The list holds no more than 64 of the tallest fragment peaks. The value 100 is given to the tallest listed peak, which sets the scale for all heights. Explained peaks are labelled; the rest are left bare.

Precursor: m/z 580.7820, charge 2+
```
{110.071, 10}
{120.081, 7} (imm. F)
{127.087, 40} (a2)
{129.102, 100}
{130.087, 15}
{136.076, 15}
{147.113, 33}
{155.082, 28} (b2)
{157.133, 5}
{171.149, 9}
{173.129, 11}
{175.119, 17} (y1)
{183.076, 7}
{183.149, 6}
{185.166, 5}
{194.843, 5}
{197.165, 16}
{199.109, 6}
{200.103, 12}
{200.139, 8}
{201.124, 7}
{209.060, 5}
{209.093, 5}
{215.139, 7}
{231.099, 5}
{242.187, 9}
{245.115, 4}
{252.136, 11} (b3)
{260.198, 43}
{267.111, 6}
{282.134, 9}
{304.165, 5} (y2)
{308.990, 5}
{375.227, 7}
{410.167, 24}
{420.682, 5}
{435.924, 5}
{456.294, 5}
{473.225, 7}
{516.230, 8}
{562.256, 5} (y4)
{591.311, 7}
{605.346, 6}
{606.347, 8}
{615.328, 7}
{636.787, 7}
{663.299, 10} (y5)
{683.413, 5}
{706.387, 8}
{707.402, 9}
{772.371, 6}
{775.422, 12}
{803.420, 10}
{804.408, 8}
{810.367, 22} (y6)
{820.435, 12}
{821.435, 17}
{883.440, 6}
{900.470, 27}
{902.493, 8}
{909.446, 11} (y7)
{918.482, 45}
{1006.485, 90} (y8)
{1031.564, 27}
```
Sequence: GPPVFTEEER (almost certain)
PTMs: none; Formula: C51H77N13O18; Precursor error: -1.3 ppm; Matched intensity: 27%; Backbone bonds with an ion: 7 of 9; Protein: ethanolamine-phosphate cytidylyltransferase (Pect, Q9VK25); Residues: 65-74; Protein's organism: Drosophila melanogaster; Order not shown by the fragments: G1-P2

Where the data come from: In terms of species, the sample is from Drosophila melanogaster. S2 cells transfected with HA- or Flag-tagged Gox; RIPA lysis; immunoprecipitation with antibody magnetic beads; digestion; nanoLC C18 with LTQ-Orbitrap Velos Pro (CID, experiment 1) or Orbitrap Eclipse with Aurora column (HCD, experiments 2-3), data-dependent. Recorded for this sample: strain: Schneider 2 (S2) cells; material: cultured cells; medium: Sf-900II serum-free medium. Cleavage enzyme: trypsin.